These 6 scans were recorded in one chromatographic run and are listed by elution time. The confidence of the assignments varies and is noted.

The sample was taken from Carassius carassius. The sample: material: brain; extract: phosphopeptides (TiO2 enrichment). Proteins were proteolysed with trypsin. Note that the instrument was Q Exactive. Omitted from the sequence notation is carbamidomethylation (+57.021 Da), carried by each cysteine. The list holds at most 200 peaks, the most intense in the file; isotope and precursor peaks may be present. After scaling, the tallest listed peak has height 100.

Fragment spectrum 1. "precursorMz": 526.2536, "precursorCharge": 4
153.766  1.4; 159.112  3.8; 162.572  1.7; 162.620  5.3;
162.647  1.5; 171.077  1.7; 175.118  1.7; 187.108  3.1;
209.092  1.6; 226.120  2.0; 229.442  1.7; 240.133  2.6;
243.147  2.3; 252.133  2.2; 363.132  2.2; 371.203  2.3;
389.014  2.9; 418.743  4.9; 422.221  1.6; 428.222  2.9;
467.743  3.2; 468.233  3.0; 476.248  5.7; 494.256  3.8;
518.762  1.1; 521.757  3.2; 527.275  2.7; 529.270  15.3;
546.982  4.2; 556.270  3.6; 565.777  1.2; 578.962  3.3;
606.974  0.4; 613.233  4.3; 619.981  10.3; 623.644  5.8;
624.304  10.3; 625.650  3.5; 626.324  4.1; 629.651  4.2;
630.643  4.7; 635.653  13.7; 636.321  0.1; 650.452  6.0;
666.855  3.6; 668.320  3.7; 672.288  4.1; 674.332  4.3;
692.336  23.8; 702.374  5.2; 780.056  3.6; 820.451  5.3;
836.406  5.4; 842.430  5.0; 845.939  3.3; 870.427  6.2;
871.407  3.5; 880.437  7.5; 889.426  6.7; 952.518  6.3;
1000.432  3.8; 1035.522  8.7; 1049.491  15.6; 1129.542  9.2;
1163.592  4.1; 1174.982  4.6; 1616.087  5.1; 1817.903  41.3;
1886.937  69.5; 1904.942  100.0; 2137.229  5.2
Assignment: VSTVDRLT[+79.9663]DTNKYTGSHK
Posterior probability: 40%
Alternatives: VST[+79.9663]VDRLTDTNKYTGSHK (confidence 35%); VSTVDRLTDT[+79.9663]NKYTGSHK (confidence 10%); other (confidence 15%)
Assignments for the leading candidate:
159.112,a2
187.108,b2
243.147,internal NK
371.203,y3
428.222,y4
467.743,y8++
521.757,prec-H2O++++
529.270,y5
668.320,y17+++
674.332,y6-H2O
692.336,y6
1035.522,y9
1817.903,y16-H3PO4
1904.942,y17-H3PO4

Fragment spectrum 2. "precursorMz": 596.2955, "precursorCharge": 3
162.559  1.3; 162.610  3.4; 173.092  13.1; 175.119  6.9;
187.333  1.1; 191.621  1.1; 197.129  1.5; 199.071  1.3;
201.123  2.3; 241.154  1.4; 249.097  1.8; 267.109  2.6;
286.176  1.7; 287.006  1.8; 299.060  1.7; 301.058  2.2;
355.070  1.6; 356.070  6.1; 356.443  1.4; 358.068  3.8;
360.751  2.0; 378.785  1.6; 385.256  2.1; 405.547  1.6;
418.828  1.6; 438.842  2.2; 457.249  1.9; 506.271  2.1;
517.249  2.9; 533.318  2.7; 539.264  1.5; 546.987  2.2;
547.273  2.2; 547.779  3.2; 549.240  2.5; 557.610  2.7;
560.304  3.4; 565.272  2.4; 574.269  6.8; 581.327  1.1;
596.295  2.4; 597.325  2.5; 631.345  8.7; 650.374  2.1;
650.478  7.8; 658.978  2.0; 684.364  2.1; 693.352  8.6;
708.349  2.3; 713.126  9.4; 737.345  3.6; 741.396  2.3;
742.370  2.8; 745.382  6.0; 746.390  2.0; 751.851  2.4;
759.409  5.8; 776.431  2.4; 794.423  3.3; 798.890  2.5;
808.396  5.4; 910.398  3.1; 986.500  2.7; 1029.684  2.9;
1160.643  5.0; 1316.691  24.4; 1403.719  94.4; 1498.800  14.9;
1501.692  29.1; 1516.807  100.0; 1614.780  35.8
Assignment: unknown

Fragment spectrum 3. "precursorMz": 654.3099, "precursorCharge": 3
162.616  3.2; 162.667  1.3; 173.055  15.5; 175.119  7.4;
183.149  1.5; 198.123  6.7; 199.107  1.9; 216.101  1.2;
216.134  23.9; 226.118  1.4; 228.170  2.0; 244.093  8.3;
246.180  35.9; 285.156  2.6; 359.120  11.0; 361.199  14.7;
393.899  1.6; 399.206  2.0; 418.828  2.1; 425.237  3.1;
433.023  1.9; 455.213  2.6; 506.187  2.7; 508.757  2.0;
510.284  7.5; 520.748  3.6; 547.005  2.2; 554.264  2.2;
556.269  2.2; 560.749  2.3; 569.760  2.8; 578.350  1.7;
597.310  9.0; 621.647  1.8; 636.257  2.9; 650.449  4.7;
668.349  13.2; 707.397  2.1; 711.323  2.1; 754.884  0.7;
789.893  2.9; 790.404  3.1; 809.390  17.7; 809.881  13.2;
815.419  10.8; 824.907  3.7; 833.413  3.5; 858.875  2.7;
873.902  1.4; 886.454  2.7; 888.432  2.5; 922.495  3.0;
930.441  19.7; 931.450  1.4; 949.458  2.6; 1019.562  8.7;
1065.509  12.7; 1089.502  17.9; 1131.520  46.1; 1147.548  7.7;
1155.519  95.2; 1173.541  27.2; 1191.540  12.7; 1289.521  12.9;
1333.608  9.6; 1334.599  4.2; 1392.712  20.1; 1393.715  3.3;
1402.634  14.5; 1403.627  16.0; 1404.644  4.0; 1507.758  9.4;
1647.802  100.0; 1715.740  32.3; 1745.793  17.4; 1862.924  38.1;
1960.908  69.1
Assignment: S[+79.9663]KSADNFFQRPIEDVK
Posterior probability: 25%
Alternatives: SKS[+79.9663]ADNFFQRPIEDVK (confidence 15%); other (confidence 60%)
Assignments for the leading candidate:
198.123,b2-H3PO4
228.170,y2-H2O
246.180,y2
285.156,b3-H3PO4
455.213,internal PIED
621.647,prec-H3PO4+++
789.893,y13++
809.390,b14-H3PO4++
824.907,y14-NH3++
833.413,y14++
1392.712,y11
1393.715,y11 iso1
1507.758,y12
1647.802,y14-H2O
1715.740,b14
1960.908,prec

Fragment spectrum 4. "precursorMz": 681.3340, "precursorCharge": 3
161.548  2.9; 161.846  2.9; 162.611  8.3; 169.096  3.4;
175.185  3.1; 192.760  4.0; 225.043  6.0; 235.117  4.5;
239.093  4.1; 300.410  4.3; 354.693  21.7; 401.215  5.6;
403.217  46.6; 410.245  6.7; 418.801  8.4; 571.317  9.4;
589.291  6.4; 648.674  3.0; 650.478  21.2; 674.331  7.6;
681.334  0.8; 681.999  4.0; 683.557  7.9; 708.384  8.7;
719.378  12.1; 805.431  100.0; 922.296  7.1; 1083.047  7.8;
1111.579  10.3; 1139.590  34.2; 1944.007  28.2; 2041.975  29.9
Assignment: RLS[+79.9663]APPDSFSVPHAVPER
Posterior probability: 85%
Alternatives: other (confidence 15%)
Mods: phosphorylation on S3
Elemental formula: C87H137N26O29P
Backbone bonds with an ion: 4 of 17
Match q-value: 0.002
Assignments:
169.096,internal AP
235.117,internal PH
354.693,y6++
401.215,y3
403.217,y7++
410.245,b4-H3PO4
571.317,y5
648.674,prec-H3PO4+++
681.334,prec+++
708.384,y6
719.378,b7-H3PO4
805.431,y7
1139.590,b11-H3PO4
2041.975,prec

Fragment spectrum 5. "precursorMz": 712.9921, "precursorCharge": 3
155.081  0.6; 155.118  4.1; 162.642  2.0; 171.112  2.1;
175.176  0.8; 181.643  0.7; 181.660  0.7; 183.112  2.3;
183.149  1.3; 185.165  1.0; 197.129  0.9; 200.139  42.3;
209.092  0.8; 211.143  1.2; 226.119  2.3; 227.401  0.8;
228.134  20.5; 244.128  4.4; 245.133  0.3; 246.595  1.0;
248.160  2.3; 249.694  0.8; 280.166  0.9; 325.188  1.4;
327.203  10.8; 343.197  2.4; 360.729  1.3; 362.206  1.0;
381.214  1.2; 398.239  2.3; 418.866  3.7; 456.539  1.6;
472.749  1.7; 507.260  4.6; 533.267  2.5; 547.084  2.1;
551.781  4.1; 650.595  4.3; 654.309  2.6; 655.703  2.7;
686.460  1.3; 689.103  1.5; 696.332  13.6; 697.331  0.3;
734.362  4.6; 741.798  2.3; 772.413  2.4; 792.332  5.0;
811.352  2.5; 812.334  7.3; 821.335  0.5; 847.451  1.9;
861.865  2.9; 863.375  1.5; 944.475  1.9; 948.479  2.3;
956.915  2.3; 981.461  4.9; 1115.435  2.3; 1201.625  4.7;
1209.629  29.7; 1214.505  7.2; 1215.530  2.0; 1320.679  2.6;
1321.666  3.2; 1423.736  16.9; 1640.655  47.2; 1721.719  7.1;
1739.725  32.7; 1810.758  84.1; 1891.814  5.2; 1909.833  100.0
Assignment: unidentified

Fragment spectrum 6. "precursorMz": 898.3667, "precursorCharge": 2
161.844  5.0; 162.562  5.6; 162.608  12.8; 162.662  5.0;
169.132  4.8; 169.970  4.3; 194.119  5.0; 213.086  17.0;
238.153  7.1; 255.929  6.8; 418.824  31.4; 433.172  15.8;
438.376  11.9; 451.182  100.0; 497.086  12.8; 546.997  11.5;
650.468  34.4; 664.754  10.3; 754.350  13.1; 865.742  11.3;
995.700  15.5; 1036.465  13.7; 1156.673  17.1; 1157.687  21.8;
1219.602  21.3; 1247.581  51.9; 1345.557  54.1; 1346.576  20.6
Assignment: not identified